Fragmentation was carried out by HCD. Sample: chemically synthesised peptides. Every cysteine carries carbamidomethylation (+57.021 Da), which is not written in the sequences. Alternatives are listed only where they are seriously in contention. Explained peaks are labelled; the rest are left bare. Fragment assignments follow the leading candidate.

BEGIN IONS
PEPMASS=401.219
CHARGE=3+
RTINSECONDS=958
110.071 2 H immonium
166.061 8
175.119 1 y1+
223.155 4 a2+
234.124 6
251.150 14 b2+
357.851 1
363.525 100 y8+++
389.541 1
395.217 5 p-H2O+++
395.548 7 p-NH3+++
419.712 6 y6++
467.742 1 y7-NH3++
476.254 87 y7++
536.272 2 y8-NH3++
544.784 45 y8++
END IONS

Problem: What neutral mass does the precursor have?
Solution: The value is 1200.635 Da, the product of (m/z − 1.00728) and 3.

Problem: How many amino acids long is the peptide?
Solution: Residues: 9.

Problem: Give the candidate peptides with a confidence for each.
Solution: {"IHIRENTYR": "99%"}